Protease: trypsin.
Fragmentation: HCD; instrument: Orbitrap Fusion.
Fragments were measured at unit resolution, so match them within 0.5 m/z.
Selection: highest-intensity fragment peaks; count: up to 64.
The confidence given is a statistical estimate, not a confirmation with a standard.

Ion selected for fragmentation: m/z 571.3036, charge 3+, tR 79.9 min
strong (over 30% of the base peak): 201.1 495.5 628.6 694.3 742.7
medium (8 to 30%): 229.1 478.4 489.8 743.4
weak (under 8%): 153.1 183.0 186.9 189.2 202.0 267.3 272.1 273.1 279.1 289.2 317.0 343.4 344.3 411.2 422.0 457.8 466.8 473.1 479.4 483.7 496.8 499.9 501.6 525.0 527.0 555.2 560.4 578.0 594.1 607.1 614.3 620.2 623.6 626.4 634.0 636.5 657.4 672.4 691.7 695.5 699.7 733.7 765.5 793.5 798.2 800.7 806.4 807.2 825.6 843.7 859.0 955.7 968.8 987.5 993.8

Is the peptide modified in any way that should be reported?
No reportable modification.

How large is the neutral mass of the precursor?
It comes to 1710.889 Da, via (m/z − 1.00728) × 3.

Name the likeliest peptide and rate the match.
VEPMNWISEVVRPR 0.99

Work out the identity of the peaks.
{"a2": 201.1, "b2": 229.1, "y2": 272.1, "y3-17": 411.2, "y7(2+)": 422.0, "y8(2+)": 478.4, "y12(3+)": 495.5, "y10(2+)": 628.6, "y11(2+)": 694.3, "y12(2+)": 742.7}

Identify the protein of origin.
Acetyl-coenzyme A carboxylase carboxyl transferase subunit beta (accD, A9VWE8), residues 2 to 15.

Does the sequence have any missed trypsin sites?
None.